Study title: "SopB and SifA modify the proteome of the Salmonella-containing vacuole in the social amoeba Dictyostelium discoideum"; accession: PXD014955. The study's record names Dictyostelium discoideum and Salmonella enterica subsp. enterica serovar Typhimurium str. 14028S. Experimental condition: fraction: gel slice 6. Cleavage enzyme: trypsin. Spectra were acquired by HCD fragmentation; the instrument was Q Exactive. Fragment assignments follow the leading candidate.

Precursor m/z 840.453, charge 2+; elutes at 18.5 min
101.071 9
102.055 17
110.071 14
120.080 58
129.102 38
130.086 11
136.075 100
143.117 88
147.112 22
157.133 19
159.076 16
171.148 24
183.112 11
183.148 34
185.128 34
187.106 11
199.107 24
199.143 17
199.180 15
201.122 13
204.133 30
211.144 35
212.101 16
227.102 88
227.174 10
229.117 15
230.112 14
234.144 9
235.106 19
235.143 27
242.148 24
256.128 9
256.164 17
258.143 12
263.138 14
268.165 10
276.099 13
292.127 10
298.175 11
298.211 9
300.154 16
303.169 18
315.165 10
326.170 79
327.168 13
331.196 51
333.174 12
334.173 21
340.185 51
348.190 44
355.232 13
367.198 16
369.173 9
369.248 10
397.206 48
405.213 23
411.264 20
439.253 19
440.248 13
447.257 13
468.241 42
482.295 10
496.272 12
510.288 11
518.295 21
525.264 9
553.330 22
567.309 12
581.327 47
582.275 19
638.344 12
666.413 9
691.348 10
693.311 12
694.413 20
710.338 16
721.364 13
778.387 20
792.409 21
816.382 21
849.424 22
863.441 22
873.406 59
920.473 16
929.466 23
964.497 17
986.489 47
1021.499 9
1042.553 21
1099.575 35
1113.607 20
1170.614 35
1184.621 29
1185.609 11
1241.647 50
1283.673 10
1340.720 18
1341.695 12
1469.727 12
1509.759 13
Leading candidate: no peptide assigned
Observed mass: 1678.891 Da